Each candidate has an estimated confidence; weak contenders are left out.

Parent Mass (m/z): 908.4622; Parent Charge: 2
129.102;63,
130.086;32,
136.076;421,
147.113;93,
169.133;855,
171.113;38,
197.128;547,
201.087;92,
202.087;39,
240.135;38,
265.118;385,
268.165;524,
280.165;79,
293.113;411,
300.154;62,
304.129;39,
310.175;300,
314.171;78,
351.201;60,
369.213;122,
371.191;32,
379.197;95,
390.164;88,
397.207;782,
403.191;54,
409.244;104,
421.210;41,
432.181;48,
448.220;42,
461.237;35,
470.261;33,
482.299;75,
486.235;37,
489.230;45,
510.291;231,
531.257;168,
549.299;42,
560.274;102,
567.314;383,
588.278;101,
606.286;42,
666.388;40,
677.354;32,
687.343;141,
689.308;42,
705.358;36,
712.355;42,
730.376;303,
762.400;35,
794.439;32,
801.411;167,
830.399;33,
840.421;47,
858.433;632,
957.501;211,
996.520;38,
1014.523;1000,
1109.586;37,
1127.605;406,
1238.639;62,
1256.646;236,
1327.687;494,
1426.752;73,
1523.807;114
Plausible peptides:
* YEPVAEIGVGAYGTVYK: 0.99
Elemental formula: C85H126N18O26
Monoisotopic mass: 1814.9091 Da
Matched intensity: 87%
Interpreted peaks: 1014.523 y10; 169.133 int PV-CO; 397.207 int EPVA; 858.433 y8; 197.128 int PV; 268.165 int PVA; 1327.687 y13; 136.076 immonium Y; 293.113 b2; 1127.605 y11; 265.118 a2; 567.314 y5; 730.376 y6; 310.175 y2; 1256.646 y12; 510.291 y4; 957.501 y9; 801.411 y7; 1523.807 y15; 409.244 y3; 560.274 b5; 147.113 y1; 201.087 int AE; 390.164 b3; 314.171 int AEI; 1426.752 y14; 129.102 y1-H2O; 1238.639 y12-H2O; 300.154 int VAE; 840.421 y8-H2O; 489.230 b4; 689.308 b6; 549.299 y5-H2O; 421.210 y8-NH3²⁺; 171.113 int VA; 996.520 y10-H2O; 1109.586 y11-H2O; 762.400 y15²⁺; 461.237 a4; 130.086 y1-NH3; 371.191 int AEIG

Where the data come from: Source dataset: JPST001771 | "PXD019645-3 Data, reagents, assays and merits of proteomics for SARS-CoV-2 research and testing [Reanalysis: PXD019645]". Recorded for this sample: material: cells. Proteolysis: trypsin. Measurements were performed with Orbitrap Fusion Lumos as the instrument.